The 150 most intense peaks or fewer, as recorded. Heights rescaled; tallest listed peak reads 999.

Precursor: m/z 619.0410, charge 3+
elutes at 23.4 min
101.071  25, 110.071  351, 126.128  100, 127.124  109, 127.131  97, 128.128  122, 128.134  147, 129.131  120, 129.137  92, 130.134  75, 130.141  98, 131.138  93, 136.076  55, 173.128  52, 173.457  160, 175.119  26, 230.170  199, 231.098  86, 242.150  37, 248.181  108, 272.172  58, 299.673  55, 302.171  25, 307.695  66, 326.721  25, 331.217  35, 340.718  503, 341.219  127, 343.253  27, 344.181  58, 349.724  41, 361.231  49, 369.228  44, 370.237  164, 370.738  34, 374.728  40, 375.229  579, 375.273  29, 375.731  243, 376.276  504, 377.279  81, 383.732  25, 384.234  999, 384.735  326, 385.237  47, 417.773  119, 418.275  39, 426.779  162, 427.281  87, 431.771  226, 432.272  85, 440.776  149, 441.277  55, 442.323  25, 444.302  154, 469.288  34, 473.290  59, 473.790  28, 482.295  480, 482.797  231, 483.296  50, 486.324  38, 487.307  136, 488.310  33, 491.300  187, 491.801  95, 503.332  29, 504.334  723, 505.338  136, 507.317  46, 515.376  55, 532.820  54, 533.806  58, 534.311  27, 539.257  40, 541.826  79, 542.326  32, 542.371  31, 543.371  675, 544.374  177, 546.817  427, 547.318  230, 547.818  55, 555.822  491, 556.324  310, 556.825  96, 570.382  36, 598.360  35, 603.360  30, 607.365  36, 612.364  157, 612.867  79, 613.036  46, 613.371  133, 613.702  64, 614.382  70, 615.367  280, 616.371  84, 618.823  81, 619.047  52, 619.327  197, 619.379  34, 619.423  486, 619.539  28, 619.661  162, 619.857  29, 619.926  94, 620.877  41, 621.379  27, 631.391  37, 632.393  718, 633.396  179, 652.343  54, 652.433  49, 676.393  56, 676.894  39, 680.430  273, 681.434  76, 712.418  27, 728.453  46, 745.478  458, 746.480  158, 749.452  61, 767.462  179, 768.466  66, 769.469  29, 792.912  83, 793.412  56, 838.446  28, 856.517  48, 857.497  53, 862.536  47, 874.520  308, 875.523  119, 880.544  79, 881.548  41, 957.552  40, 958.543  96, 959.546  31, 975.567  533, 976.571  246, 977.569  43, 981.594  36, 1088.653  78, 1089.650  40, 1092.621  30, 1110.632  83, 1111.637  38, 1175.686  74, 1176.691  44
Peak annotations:
101.071 → imm Q
110.071 → imm H
126.128 → reporter ion
127.124 → reporter ion
127.131 → reporter ion
128.128 → reporter ion
128.134 → reporter ion
129.131 → reporter ion
129.137 → reporter ion
130.134 → reporter ion
130.141 → reporter ion
131.138 → reporter ion
230.170 → cleaved tag
231.098 → internal TE
242.150 → internal LQ
302.171 → internal SIT
331.217 → b1
340.718 → b4++
341.219 → b4++ M+1
344.181 → internal ITE
375.229 → b5-H2O++
375.731 → b5-H2O++ M+1
376.276 → y1
377.279 → y1 M+1
384.234 → b5++
384.735 → b5++ M+1
385.237 → b5++ M+2
431.771 → b6-H2O++
432.272 → b6-H2O++ M+1
440.776 → b6++
441.277 → b6++ M+1
444.302 → b2
482.295 → b7-H2O++
482.797 → b7-H2O++ M+1
483.296 → b7-H2O++ M+2
486.324 → y2-H2O
487.307 → y2-NH3
488.310 → y2-NH3 M+1
491.300 → b7++
491.801 → b7++ M+1
504.334 → y2
505.338 → y2 M+1
515.376 → a3
543.371 → b3
544.374 → b3 M+1
546.817 → b8-H2O++
547.318 → b8-H2O++ M+1
547.818 → b8-H2O++ M+2
555.822 → b8++
556.324 → b8++ M+1
556.825 → b8++ M+2
603.360 → b9-H2O++
612.364 → b9++
612.867 → b9++ M+1
613.036 → prec-H2O+++
614.382 → y3-H2O
615.367 → y3-NH3
616.371 → y3-NH3 M+1
632.393 → y3
633.396 → y3 M+1
652.433 → a4
676.393 → b10++
676.894 → b10++ M+1
680.430 → b4
681.434 → b4 M+1
728.453 → y4-NH3
745.478 → y4
746.480 → y4 M+1
749.452 → b5-H2O
767.462 → b5
768.466 → b5 M+1
769.469 → b5 M+2
856.517 → y5-H2O
857.497 → y5-NH3
862.536 → b6-H2O
874.520 → y5
875.523 → y5 M+1
880.544 → b6
881.548 → b6 M+1
957.552 → y6-H2O
958.543 → y6-NH3
959.546 → y6-NH3 M+1
975.567 → y6
976.571 → y6 M+1
977.569 → y6 M+2
981.594 → b7
1088.653 → y7
1089.650 → y7 M+1
1092.621 → b8-H2O
1110.632 → b8
1111.637 → b8 M+1
1175.686 → y8
1176.691 → y8 M+1
Top candidate: [TMT6plex]-TLVHSITELQQK[TMT6plex] [high, 99%]
Neutral mass: 1854.101 Da
Residues whose order the peaks leave open: none

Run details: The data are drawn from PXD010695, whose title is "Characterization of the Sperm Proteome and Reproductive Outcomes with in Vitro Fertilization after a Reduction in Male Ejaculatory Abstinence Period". The origin of the sample is Homo sapiens. Digested with trypsin. For these measurements the instrument was Orbitrap Fusion and fragmentation was done by HCD.